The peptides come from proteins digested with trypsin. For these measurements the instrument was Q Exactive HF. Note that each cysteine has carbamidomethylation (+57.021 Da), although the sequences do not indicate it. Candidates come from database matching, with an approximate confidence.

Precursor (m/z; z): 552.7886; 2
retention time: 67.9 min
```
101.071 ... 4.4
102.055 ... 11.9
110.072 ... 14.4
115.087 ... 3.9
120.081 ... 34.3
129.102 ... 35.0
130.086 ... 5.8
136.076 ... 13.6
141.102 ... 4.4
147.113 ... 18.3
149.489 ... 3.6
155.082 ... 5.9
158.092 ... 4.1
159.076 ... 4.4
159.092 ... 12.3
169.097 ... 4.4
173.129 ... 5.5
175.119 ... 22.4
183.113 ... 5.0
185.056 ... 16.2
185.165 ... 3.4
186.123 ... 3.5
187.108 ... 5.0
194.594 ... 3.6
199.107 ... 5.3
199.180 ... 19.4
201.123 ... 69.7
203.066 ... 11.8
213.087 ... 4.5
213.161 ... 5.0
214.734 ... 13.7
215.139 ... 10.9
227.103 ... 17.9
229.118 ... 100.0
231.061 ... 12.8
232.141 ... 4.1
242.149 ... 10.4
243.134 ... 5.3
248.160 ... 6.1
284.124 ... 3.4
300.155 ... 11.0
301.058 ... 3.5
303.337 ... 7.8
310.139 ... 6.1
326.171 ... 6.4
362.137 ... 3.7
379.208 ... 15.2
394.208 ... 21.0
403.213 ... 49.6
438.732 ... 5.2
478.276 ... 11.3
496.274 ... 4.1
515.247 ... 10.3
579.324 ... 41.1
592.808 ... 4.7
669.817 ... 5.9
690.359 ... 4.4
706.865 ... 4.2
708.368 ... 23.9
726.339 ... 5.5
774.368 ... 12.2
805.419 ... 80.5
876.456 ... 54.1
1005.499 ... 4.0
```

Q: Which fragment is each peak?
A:
  229.118 b2
  805.419 y7
  201.123 a2
  876.456 y8
  403.213 y7^2
  579.324 y5
  120.081 imm(F)
  708.368 y6
  175.119 y1
  394.208 y7-H2O^2
  227.103 int. PE
  379.208 y3
  102.055 imm(E)
  478.276 y4
  300.155 b3
  199.107 int. PE-CO
  438.732 y8^2
  169.097 int. AP
  141.102 int. AP-CO
  690.359 y6-H2O
  232.141 y2
  158.092 y1-NH3
  1005.499 y9

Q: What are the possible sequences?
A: VEAPETVFGR
Confidence: near certain

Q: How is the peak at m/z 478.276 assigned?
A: The identity of the m/z 478.276 peak is y4: the last 4 residues (VFGR), charge 1+.

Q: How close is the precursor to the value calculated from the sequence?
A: Calculation gives m/z 552.7878, hence an error of +1.4 ppm.

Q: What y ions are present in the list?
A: y1, y2, y3, y4, y5, y6, y7, y8 and y9.